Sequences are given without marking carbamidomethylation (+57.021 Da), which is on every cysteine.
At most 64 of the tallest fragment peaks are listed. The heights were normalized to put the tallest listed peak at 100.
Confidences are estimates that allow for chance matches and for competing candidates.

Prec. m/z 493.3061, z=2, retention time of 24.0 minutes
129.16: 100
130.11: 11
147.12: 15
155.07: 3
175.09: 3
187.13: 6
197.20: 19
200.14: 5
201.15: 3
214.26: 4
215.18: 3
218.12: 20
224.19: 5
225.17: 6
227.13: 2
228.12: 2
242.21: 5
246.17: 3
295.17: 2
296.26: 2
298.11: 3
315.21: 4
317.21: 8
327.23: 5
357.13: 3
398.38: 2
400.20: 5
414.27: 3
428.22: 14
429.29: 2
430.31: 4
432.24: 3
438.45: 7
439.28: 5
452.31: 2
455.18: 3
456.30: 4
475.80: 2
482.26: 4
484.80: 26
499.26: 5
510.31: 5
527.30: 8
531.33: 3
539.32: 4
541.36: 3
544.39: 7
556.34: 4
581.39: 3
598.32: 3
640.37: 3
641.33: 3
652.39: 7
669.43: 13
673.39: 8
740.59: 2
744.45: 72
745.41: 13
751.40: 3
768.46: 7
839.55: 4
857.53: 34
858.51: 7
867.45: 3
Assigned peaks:
  147.12 y1 +K
  218.12 y2 +A
  317.21 y3 +V
  430.31 y4 +L
  544.39 y5 +N
  673.39 y6 +E
  744.45 y7 +A
  857.53 y8 +I
  242.21 b2 +KI
  556.34 b5 +AEN
  669.43 b6 +L
  768.46 b7 +V
  129.16 y1-H2O
  200.14 y2-H2O
  527.30 y5-NH3
  224.19 b2-H2O
  225.17 b2-NH3
  295.17 b3-H2O
  539.32 b5-NH3
  652.39 b6-NH3
  751.40 b7-NH3
  214.26 a2
  414.27 a4
  745.41 y7 isotope
  858.51 y8 isotope
Rank 1: KIAENLVAK
Reliability: very strong
Theoretical neutral mass: 984.5968 Da
Error: +0.9 ppm
Explained intensity: 66%
Bonds covered: 8 of 8
Neutral mass: 984.598 Da
Order not shown by the fragments: none

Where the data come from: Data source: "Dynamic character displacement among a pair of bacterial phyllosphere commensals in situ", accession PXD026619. Species in the dataset: Rhizobium sp. Leaf68 and Sphingomonas sp. Leaf257. The proteins were cleaved with trypsin. For these measurements the instrument was Orbitrap Fusion and fragmentation was done by HCD. Fragment masses are of low resolution, good to about 0.5 m/z.